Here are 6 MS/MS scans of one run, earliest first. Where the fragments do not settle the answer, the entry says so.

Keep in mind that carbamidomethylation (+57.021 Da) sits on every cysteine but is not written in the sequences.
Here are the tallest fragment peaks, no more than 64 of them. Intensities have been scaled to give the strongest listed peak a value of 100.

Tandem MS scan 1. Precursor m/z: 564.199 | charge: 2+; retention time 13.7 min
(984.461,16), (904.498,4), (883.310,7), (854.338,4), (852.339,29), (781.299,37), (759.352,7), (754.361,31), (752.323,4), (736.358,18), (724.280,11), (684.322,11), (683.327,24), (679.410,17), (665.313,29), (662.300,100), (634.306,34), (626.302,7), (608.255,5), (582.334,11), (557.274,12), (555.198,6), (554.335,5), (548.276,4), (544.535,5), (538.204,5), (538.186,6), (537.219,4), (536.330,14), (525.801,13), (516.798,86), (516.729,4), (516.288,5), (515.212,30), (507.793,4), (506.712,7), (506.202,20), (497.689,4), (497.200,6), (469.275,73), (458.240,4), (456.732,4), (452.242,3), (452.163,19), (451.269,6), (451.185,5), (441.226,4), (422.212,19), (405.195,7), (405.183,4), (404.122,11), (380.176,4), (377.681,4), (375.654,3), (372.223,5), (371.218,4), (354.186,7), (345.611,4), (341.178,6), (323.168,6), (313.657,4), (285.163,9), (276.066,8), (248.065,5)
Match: DCAGWSS[Phospho]HK [50%]; else DCAGWS[Phospho]SHK [45%]
Same sequence; the site is what is uncertain.
From protein: Syntenin-2 (SDCBP2, Q9H190)
Fragment matches under the best match: b2 276.066, y5-H3PO4 2+ 313.657, y7-H3PO4 2+ 377.681, b4 404.122, y8-H2O 2+ 497.689, prec-H3PO4 2+ 515.212, y4 538.204, prec-H2O 2+ 555.198, y5-H3PO4 626.302, y6-H3PO4 683.327, y5 724.280, y7-H3PO4 754.361, y6 781.299, y7 852.339, b8-H3PO4 883.310

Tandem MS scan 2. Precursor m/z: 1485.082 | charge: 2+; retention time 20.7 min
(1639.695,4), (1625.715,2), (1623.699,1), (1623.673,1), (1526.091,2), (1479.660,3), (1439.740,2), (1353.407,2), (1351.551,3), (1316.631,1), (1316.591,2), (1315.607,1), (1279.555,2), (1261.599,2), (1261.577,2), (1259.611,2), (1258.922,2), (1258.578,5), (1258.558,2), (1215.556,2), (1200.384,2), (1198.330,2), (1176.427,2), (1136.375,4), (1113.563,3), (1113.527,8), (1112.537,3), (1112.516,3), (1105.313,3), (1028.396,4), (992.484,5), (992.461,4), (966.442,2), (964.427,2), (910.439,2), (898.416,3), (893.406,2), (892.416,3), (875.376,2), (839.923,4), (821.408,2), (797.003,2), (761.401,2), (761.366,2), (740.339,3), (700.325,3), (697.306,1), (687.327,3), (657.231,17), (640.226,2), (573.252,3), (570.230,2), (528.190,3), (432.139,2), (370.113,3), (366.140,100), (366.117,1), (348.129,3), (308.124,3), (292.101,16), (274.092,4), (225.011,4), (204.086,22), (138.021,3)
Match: AHFYLESTGICEACHQS[Phospho]CFRCAGK [60%]; else anything else [40%]
Fragment matches: b13 2+ 740.339, b6 761.366, y7 898.416, y9-NH3 1176.427, b11-H2O 1261.577, b11 1279.555, b13 1479.660, b14 1639.695

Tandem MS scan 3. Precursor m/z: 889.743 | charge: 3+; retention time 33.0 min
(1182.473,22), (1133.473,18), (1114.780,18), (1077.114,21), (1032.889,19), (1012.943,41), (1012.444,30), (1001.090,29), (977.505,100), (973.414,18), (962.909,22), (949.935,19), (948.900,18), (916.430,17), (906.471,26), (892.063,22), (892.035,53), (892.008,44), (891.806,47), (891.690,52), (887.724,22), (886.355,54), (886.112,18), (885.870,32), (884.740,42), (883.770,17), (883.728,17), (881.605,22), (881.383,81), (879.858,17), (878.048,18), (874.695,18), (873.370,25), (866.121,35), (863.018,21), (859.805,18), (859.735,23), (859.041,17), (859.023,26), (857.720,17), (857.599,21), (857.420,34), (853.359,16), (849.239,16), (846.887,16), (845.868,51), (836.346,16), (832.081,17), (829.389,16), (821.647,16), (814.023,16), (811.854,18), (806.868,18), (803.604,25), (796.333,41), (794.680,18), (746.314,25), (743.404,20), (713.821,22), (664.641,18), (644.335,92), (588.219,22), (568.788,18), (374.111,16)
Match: KTHIQDNHDGTY[Phospho]TVAYVPDVTGR [60%]; else anything else [40%]
Fragment matches: y6 644.335, y7 743.404, b13 2+ 796.333, b14 2+ 845.868, b15 2+ 881.383, prec-H2O 3+ 883.728, y8 906.471, b16 2+ 962.909, y9 977.505, b17 2+ 1012.444, b17 2+ isotope 1012.943

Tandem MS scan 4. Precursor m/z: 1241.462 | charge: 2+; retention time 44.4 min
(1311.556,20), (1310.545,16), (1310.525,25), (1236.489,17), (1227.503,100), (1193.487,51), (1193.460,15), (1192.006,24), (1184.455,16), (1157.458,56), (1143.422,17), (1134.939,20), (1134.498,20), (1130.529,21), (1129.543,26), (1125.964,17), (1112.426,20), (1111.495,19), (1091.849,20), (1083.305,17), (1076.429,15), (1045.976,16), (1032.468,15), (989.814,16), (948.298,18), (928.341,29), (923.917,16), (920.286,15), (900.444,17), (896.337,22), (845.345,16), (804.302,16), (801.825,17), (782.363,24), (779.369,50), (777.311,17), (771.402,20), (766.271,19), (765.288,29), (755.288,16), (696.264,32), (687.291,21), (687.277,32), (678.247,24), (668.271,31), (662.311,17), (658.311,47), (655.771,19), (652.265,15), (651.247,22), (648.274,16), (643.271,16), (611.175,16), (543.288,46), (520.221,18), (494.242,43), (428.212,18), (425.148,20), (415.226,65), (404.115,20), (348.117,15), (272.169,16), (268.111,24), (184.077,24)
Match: GSDYSWSYQT[Phospho]PPSS[Phospho]PSTTMSR [75%]; else GSDYSWSYQT[Phospho]PPS[Phospho]SPSTTMSR [10%]
Same sequence; the site is what is uncertain.
From protein: Protein MTSS 1 (MTSS1, O43312)
Fragment matches under the best match: y4 494.242, y12-H3PO4 2+ 655.771, a6 668.271, b6-H2O 678.247, b6 696.264, b7-H2O 765.288, y7 779.369, b8-H2O 928.341, y10-H3PO4 1032.468, y10-H2O 1112.426, y11-H3PO4 1129.543, b10-H3PO4 1157.458, y11 1227.503, y12-H3PO4 1310.545, y12-H3PO4 isotope 1311.556

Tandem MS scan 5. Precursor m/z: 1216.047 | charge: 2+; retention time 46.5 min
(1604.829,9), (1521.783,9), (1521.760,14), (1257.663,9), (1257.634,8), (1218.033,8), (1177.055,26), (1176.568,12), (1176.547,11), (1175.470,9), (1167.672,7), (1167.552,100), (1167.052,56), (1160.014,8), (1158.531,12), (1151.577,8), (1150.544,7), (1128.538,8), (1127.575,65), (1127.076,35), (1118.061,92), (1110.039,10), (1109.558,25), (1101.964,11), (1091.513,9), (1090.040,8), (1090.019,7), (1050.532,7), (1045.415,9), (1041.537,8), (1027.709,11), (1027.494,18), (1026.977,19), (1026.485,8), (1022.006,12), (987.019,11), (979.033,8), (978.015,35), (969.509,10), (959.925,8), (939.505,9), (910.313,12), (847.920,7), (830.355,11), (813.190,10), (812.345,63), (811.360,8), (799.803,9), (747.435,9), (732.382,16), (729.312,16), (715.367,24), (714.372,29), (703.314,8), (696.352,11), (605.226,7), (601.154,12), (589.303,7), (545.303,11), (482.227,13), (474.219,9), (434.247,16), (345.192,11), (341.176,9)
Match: GPGS[Phospho]PPRT[Phospho]PPAPGPPSFEEQLR [85%]; else anything else [15%]
Calculated mass: 2430.0770 Da
From protein: Ankyrin repeat domain-containing protein 13D (ANKRD13D, Q6ZTN6)
Fragment matches: y4 545.303, b7 729.312, b8-H3PO4 812.345, b8 910.313, y18-H3PO4 2+ 978.015, y20-H3PO4 2+ 1090.019, y19-NH3 2+ 1101.964, prec-H3PO4 2+ 1167.052, prec-H3PO4 2+ isotope 1167.552, b11 1175.470, y14 1521.760, y15-H3PO4 1604.829

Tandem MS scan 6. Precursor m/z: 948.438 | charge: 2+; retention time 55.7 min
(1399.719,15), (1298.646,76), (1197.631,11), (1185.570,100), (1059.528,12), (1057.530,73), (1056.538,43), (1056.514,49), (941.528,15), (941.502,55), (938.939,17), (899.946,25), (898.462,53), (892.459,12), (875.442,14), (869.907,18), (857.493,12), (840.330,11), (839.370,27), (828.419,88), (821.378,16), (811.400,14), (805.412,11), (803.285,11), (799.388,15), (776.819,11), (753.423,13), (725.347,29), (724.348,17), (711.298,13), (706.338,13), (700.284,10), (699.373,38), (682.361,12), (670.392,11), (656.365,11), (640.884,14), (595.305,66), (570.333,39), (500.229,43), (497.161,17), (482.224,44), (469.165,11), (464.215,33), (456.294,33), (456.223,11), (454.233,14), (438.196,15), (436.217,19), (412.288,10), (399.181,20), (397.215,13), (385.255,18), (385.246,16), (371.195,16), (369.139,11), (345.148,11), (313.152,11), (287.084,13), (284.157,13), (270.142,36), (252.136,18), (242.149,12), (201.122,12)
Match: SS[Phospho]LETLEDIEENAPLR [60%]; else S[Phospho]SLETLEDIEENAPLR [40%]
Same sequence; the site is what is uncertain.
From protein: CDK5 and ABL1 enzyme substrate 1 (CABLES1, Q8TDN4)
Fragment matches under the best match: b3-H3PO4 270.142, y3 385.255, b4-H3PO4 399.181, y4 456.294, a4 469.165, b4 497.161, b5-H3PO4 500.229, y5 570.333, y6-NH3 682.361, y6 699.373, b6 711.298, y7-NH3 811.400, y7 828.419, b7 840.330, y8 941.502, y9 1056.538, y10 1185.570, y11 1298.646, y12 1399.719

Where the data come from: Taxonomy: Homo sapiens. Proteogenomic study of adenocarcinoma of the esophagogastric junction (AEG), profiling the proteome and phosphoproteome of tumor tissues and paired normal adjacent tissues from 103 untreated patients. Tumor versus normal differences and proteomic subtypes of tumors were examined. Digestion enzyme: trypsin. The peptides were measured on autoflex.